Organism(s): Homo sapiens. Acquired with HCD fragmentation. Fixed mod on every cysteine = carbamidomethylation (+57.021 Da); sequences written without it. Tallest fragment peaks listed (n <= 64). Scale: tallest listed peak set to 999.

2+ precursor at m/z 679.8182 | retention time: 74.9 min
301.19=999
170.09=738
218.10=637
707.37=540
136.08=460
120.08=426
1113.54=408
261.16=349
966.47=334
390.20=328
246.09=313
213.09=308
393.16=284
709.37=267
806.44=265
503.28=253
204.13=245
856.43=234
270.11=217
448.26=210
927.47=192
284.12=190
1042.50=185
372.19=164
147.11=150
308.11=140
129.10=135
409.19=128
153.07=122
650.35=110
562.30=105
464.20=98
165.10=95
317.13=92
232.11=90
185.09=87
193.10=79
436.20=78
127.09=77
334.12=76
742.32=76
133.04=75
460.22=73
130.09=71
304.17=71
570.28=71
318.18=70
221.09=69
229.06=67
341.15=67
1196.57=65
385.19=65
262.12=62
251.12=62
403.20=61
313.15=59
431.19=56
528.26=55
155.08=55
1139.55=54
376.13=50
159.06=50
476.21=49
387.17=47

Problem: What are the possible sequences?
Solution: NMFCVGFLEGGK
Chance of being right: 99%
Alternative assignments: none

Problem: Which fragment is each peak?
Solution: 218.10 a2, 707.37 y7, 120.08 immonium F, 1113.54 y10, 261.16 y3, 966.47 y9, 390.20 y4, 246.09 b2, 393.16 b3, 806.44 y8, 503.28 y5, 204.13 y2, 372.19 y4-H2O, 147.11 y1, 308.11 int FC, 129.10 y1-H2O, 650.35 y6, 464.20 int FCVG, 317.13 int CVG, 133.04 immonium C(cam), 130.09 y1-NH3, 304.17 int VGF, 318.18 int GFL, 229.06 b2-NH3, 376.13 b3-NH3

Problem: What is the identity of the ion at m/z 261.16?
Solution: m/z 261.16 is y3: the last 3 residues (GGK), charge 1+.

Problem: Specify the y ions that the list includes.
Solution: y1, y2, y3, y4, y5, y6, y7, y8, y9 and y10.